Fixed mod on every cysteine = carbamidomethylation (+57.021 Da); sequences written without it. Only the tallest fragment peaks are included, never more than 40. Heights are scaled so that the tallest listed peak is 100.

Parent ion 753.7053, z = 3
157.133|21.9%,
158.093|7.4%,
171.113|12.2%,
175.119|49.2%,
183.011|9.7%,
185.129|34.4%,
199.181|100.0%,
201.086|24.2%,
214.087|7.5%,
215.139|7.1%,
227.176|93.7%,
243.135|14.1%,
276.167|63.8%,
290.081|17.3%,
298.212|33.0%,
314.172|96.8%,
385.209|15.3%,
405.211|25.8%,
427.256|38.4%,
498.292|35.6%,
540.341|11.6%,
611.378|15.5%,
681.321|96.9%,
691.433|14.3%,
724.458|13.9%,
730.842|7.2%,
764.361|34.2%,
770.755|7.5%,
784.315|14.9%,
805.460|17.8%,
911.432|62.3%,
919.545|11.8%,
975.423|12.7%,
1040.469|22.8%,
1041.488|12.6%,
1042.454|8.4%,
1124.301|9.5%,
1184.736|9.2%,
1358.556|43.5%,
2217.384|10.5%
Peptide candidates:
1) LLIAELAISACEFM(+15.99)FEETR | 0.90
PTMs: oxidation on M14 | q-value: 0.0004 | Protein's organism: Mus musculus | Stretches of unproven order: I3-E5, L6-A7, I8-E12, F13-M14, F15-E16
Fragment assignments: 157.133 (internal IA-CO) | 158.093 (y1-NH3) | 175.119 (y1) | 185.129 (internal IA) | 199.181 (a2) | 201.086 (internal AE) | 215.139 (internal EL-CO) | 227.176 (b2) | 243.135 (internal EL) | 276.167 (y2) | 290.081 (internal CE) | 298.212 (internal LIA) | 314.172 (internal IAE) | 385.209 (internal AELA) | 405.211 (y3) | 427.256 (internal LIAE) | 540.341 (b5) | 681.321 (y5) | 724.458 (b7) | 764.361 (y6-CH4SO) | 911.432 (y7-CH4SO) | 975.423 (y7) | 1040.469 (y8-CH4SO)

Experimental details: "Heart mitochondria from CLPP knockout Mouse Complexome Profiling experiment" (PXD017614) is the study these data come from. The sample under study is from Mus musculus. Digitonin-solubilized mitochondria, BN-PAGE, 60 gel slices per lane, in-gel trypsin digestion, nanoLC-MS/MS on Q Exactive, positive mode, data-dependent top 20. For digestion, trypsin was used. Instrument for these spectra: Q Exactive. Processing: isotope clusters collapsed and converted to charge 1; other peaks left as measured.